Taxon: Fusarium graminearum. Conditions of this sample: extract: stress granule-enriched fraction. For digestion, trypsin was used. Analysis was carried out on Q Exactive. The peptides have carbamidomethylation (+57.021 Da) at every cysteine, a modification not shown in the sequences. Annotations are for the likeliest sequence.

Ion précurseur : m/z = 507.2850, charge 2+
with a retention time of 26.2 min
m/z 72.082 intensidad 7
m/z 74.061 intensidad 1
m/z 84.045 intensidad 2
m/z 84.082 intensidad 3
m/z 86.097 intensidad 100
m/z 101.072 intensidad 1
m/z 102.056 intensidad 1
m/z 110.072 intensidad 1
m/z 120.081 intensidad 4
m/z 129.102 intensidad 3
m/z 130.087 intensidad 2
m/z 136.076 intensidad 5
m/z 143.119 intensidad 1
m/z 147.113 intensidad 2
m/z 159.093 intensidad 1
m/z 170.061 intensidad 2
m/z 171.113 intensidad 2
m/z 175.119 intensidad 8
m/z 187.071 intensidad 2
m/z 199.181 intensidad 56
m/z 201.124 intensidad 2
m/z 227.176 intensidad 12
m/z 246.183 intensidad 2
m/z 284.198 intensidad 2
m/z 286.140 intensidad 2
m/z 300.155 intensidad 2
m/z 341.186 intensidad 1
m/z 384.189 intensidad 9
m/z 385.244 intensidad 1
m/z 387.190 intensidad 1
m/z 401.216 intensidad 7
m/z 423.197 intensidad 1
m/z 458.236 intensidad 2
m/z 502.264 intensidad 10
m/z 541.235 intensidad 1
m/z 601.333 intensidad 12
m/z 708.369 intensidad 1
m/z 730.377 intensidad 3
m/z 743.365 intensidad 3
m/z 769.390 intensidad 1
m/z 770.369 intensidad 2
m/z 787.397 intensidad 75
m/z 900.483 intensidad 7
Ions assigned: 72.082 Imm-V; 74.061 Imm-T; 84.045 Imm-E-H2O; 86.097 Imm-L/I; 102.056 Imm-E; 143.119 internal IG-CO; 171.113 internal IG; 175.119 y1; 187.071 internal GE; 199.181 a2; 201.124 internal VT; 227.176 b2; 284.198 b3; 286.140 internal GEV; 300.155 internal IGE; 384.189 y3-NH3; 387.190 internal GEVT; 401.216 y3; 502.264 y4; 601.333 y5; 730.377 y6; 769.390 y7-H2O; 770.369 y7-NH3; 787.397 y7; 900.483 y8
Rank 1: IIGEVTPER
Confidence in the match: very high
Molecular formula: C44H76N12O15 | Mass error: +0.1 ppm | Explained intensity: 90% | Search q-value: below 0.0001 | Neutral mass: 1012.555 Da | Order not shown by the fragments: P7-E8